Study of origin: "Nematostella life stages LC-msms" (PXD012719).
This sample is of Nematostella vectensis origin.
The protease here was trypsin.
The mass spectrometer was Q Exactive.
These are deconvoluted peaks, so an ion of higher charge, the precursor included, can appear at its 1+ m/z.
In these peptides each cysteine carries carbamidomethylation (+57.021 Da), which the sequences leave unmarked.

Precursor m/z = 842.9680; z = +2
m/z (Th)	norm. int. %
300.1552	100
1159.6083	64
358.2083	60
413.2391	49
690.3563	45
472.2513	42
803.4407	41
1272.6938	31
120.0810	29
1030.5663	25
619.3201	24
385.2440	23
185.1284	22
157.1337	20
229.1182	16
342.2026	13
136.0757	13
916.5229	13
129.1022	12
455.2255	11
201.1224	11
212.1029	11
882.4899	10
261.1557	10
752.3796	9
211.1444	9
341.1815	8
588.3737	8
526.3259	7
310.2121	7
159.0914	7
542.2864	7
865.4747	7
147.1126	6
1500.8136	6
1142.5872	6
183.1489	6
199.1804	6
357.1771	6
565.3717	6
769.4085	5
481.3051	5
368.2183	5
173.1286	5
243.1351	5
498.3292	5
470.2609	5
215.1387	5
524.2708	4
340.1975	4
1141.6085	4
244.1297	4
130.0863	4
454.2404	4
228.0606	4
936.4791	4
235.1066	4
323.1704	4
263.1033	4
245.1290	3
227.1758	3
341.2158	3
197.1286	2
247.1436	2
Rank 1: ALDLIENLLAFNPNK
Estimated confidence: firm
Formula: C77H125N19O23 | Calculated monoisotopic mass: 1683.9196 Da | Precursor error: +1.1 ppm | Matched intensity: 87% | Source protein: Mitogen-activated protein kinase (NEMVEDRAFT_v1g116697, A7SFQ0) | Protein positions: 282-296 | Organism: Nematostella vectensis
Annotated peaks: 147.11 y1 +K, 261.16 y2 +N, 358.21 y3 +P, 472.25 y4 +N, 619.32 y5 +F, 690.36 y6 +A, 803.44 y7 +L, 916.52 y8 +L, 1030.57 y9 +N, 1159.61 y10 +E, 1272.69 y11 +I, 1500.81 y13 +DL, 185.13 b2 +AL, 300.16 b3 +D, 413.24 b4 +L, 526.33 b5 +I, 769.41 b7 +EN, 882.49 b8 +L, 129.10 y1-H2O, 130.09 y1-NH3, 244.13 y2-NH3, 340.20 y3-H2O, 341.18 y3-NH3, 454.24 y4-H2O, 455.23 y4-NH3, 1141.61 y10-H2O, 1142.59 y10-NH3, 752.38 b7-NH3, 157.13 a2, 385.24 a4, 498.33 a5, 199.18 internal LI-CO, 201.12 internal LD-CO, 212.10 internal NP, 215.14 internal IE-CO, 227.18 internal LI, 229.12 internal LD, 243.14 internal IE, 341.22 internal NLL, 342.20 internal LDL, 357.18 internal IEN, 470.26 internal LIEN, 120.08 imm(F)